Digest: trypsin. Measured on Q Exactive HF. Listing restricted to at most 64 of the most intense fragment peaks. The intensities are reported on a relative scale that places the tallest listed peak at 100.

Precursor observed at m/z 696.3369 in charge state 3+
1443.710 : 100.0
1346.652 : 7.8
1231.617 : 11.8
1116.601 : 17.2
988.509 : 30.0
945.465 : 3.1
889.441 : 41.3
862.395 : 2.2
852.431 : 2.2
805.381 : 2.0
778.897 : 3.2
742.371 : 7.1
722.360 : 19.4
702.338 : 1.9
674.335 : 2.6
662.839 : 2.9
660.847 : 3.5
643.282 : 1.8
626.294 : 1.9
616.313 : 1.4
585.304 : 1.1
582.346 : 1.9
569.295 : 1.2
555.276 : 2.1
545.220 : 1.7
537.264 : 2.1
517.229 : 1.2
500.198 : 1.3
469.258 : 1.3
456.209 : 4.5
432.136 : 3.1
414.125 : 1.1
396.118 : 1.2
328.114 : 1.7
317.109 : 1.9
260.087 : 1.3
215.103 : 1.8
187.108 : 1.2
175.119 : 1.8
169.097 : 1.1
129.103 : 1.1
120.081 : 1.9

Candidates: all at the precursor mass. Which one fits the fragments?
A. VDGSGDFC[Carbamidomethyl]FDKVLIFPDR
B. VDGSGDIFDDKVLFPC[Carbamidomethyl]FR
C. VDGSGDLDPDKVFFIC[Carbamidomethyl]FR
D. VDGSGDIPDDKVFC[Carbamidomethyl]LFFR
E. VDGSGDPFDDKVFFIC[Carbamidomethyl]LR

VDGSGDIPDDKVFC[Carbamidomethyl]LFFR (D). Matched b and y ions by option: 3 for A, 5 for B, 11 for C, 14 for D and 3 for E.

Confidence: near certain, 99%
Peak identities: 120.081 -> immonium F; 175.119 -> y1; 187.108 -> a2; 215.103 -> b2; 260.087 -> DGS internal; 317.109 -> DGSG internal; 328.114 -> PDD internal; 456.209 -> PDDK internal; 469.258 -> y3; 555.276 -> PDDKV internal; 582.346 -> y4; 616.313 -> y9^2; 722.360 -> y11^2; 742.371 -> y5; 778.897 -> y12^2; 889.441 -> y6; 988.509 -> y7; 1116.601 -> y8; 1231.617 -> y9; 1346.652 -> y10; 1443.710 -> y11